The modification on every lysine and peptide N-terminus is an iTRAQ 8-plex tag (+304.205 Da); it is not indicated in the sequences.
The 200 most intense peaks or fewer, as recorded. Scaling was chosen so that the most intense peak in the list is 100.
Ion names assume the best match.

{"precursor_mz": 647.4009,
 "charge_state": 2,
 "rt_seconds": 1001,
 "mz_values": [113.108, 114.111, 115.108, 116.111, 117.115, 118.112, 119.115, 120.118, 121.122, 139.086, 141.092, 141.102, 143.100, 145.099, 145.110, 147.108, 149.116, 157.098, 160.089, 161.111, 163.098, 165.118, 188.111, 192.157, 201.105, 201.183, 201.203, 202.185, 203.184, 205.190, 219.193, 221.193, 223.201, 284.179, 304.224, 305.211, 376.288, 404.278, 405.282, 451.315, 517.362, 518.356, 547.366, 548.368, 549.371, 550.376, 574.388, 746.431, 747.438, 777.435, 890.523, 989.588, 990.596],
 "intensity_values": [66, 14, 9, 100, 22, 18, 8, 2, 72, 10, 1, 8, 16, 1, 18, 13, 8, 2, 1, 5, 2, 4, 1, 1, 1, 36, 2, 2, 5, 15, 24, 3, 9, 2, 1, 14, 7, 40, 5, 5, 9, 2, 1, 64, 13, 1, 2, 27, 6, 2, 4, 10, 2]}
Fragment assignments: tag reporter = 113.108; tag reporter = 114.111; tag reporter = 115.108; tag reporter = 116.111; tag reporter = 117.115; tag reporter = 118.112; tag reporter = 119.115; tag reporter = 120.118; tag reporter = 121.122; tag ion = 305.211; a1 = 376.288; b1 = 404.278; b1 M+1 = 405.282; y1 = 451.315; b2 = 517.362; y2 = 548.368; y2 M+1 = 549.371; y2 M+2 = 550.376; b3 = 574.388; b5 = 746.431; b5 M+1 = 747.438; y5 = 777.435; y6 = 890.523
Top hit: VLGGDPK, very strong
Mass error: -3.2 ppm
Source protein: WD repeat domain 1 (A0A3Q1GQZ3)
Precursor neutral mass: 1292.787 Da
Order not shown by the fragments: G4-D5

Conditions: The sample was prepared from Acanthochromis polyacanthus. Sample details: material: whole brain; time: juvenile, 5 weeks old; extract: protein, tryptic peptides, SCX fractionated; mixed channels: control and elevated CO2 (short-term, long-term, inter-generational) for sensitive and tolerant parental phenotypes. The protease used was trypsin. Measured on Q Exactive HF.